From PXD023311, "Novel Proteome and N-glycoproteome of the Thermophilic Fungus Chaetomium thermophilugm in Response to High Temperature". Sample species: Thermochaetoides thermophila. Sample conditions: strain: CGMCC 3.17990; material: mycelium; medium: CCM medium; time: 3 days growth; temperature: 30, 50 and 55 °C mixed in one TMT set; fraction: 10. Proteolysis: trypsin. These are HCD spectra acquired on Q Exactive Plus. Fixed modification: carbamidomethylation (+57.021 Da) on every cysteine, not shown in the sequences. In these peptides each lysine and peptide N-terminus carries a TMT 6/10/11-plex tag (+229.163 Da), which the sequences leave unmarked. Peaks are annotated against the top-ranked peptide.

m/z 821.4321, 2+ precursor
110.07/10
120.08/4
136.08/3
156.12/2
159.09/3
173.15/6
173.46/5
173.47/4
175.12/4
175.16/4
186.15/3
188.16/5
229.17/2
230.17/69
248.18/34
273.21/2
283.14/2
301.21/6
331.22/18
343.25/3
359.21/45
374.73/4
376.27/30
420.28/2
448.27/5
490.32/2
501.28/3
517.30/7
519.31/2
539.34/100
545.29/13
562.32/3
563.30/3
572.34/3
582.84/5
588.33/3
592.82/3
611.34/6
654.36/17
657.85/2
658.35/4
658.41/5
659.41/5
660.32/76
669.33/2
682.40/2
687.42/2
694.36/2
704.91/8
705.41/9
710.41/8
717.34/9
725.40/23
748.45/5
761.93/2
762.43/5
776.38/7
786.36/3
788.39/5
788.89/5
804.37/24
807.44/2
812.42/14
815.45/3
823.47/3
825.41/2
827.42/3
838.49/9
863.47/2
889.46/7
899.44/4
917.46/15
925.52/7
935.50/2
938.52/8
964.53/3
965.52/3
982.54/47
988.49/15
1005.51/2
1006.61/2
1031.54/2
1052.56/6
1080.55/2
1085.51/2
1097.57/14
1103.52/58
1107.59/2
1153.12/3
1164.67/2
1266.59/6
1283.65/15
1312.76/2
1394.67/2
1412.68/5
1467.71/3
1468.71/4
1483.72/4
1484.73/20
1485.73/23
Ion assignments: y(1) (376.27) | y(2) (539.34) | y(3) (654.36) | y(4) (725.40) | y(5) (838.49) | y(6) (925.52) | y(7) (982.54) | y(8) (1097.57) | y(9) (1283.65) | b(1) (359.21) | b(2) (545.29) | b(3) (660.32) | b(4) (717.34) | b(5) (804.37) | b(6) (917.46) | b(7) (988.49) | b(8) (1103.52) | b(9) (1266.59) | y(7)-H2O (964.53) | y(8)-NH3 (1080.55) | b(5)-H2O (786.36) | b(6)-H2O (899.44) | b(8)-H2O (1085.51) | a(1) (331.22) | a(2) (517.30) | a(5) (776.38) | a(6) (889.46) | precursor-H2O++ (812.42) | immonium Y (136.08) | immonium W (159.09) | tag ion (230.17)
Suggested sequence: EWDGSIADYK
Match probability: 0.99
Mods: only the fixed ones | Elemental formula: C69[13C]8H114N14[15N]2O23 | Mass error: +2.7 ppm | Share of listed intensity explained: 67% | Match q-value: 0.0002 | Taxon: Chaetomium thermophilum | Observed mass: 1640.850 Da | Stretches of unproven order: none